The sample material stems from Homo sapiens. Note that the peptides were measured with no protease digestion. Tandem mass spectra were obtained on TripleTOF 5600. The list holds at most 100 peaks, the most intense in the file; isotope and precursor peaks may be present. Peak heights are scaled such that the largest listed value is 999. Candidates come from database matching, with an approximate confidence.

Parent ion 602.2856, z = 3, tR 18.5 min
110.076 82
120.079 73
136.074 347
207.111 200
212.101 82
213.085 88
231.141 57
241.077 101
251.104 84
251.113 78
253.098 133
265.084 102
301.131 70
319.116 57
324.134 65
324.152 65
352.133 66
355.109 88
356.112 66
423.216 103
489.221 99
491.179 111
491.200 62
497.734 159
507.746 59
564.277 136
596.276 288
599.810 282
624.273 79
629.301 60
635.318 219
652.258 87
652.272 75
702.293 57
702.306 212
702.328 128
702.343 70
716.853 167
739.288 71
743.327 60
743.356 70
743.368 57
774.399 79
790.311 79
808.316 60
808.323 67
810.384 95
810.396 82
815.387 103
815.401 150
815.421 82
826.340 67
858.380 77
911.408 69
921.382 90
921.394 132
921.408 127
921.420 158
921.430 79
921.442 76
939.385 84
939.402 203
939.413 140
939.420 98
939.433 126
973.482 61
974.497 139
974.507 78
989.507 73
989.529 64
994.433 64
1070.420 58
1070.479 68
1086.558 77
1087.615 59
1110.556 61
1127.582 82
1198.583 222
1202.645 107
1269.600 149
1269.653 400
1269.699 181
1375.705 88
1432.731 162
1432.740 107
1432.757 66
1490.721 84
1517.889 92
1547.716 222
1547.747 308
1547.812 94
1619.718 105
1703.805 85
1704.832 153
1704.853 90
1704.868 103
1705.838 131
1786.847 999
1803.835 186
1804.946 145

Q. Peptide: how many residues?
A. Number of residues: 15.

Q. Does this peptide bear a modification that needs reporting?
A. None.

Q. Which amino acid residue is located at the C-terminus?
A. G, glycine.

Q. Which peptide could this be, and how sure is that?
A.
1. QEDYAAIRDNYFRSG (high)

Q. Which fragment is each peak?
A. [(1269.653, "y(11)"), (136.074, "immonium Y"), (596.276, "p-H2O+++"), (599.810, "y(10)++"), (1547.716, "y(13)"), (1198.583, "y(10)"), (635.318, "y(11)++"), (716.853, "y(12)++"), (1432.731, "y(12)"), (564.277, "y(9)++"), (241.077, "b(2)-NH3"), (1127.582, "y(9)"), (774.399, "y(13)++"), (858.380, "y(7)"), (120.079, "immonium F"), (743.356, "y(6)"), (1110.556, "y(9)-NH3"), (629.301, "y(5)"), (507.746, "y(8)++")]

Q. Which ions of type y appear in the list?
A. y5, y6, y7, y8, y9, y10, y11, y12 and y13.

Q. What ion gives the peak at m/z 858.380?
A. The ion at m/z 858.380 is y(7), corresponding to the last 7 residues (DNYFRSG), charge 1+.